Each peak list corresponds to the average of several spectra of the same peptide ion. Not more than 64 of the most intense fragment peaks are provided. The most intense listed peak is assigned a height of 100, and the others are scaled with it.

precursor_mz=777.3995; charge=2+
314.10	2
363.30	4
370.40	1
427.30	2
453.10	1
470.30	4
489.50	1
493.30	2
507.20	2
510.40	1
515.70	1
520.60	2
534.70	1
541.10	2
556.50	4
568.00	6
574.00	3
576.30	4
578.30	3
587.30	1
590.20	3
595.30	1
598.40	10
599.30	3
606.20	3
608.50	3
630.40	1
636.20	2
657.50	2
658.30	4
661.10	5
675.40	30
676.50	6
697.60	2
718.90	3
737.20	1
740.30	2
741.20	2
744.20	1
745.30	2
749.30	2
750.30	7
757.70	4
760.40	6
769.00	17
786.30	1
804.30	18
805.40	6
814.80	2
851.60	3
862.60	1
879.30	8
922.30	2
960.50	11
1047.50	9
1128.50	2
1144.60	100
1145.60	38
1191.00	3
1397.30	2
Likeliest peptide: Q(pyro)AVKPSGVEPTNTSR
Certainty: 99%
Mods: cyclisation to pyroglutamate on Q1; Intensity explained: 66%; Bonds covered: 7 of 14; Protein: Eukaryotic translation initiation factor 4 gamma (tif471, Q10475); Protein's organism: Schizosaccharomyces pombe
Peak identities: 363.30 = y3 | 507.20 = b5 | 576.30 = b6-18 | 578.30 = y5 | 658.30 = y6-17 | 675.40 = y6 | 676.50 = y6+i | 750.30 = b8 | 804.30 = y7 | 805.40 = y7+i | 879.30 = b9 | 960.50 = y9 | 1047.50 = y10 | 1144.60 = y11 | 1145.60 = y11+i

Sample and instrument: This sample is of Schizosaccharomyces pombe origin. The spectra were recorded with CID fragmentation. Fragment tolerance: 0.5 m/z.